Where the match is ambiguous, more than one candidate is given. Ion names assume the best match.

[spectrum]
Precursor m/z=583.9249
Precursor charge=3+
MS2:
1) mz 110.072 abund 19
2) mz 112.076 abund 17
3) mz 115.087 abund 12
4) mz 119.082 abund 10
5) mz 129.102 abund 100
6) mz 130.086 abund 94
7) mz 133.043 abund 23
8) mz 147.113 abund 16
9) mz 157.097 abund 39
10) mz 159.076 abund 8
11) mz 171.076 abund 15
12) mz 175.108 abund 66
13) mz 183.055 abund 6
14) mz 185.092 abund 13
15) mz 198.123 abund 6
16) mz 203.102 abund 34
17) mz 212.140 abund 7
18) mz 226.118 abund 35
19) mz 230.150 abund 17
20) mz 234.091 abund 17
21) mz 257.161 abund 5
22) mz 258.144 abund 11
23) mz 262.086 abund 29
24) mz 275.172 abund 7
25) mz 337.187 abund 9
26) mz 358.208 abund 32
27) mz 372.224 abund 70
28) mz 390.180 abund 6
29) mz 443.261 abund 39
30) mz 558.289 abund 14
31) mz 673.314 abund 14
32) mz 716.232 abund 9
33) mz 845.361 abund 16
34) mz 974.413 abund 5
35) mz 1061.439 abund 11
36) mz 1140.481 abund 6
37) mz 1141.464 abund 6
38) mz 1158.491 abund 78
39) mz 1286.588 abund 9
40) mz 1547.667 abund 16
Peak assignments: y1 +K 147.11, y2 +Q 275.17, y3 +P 372.22, y4 +A 443.26, y5 +D 558.29, y6 +D 673.31, y8 +GD 845.36, y9 +E 974.41, y10 +S 1061.44, y11 +P 1158.49, y12 +K 1286.59, y14 +C[Carbamidomethyl]T 1547.67, b2 +TT 203.10, y1-H2O 129.10, y1-NH3 130.09, y2-H2O 257.16, y2-NH3 258.14, y11-H2O 1140.48, y11-NH3 1141.46, b2-H2O 185.09, a2 175.11, internal-PQ-CO 198.12, internal-TK-H2O 212.14, internal-PQ 226.12, internal-TK 230.15, internal-TC[Carbamidomethyl]-CO 234.09, internal-TC[Carbamidomethyl] 262.09, internal-C[Carbamidomethyl]TK 390.18, imm C(cam) 133.04
Sequence: TTC[Carbamidomethyl]TKPSEGDDDAPQK
P(correct): 99%
Mods: carbamidomethylation on C3; Elemental formula: C69H112N20O31S; Explained intensity: 81%; Bonds covered: 12 of 15; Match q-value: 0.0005; Precursor neutral mass: 1748.753 Da; Peptide ends: one end was not made by the enzyme; Residues the ladder does not order: C3-T4, G9-D10

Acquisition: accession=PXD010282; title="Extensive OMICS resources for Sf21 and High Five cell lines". Species listed for the study: Spodoptera frugiperda and Trichoplusia ni. The sample: strain: Sf21; material: cells; extract: tryptic peptides, high pH reversed-phase prefractionated; method: MaxQuant Andromeda peak list, HCD FTMS. Digestion of the proteins employed trypsin. These are deconvoluted peaks, so an ion of higher charge, the precursor included, can appear at its 1+ m/z.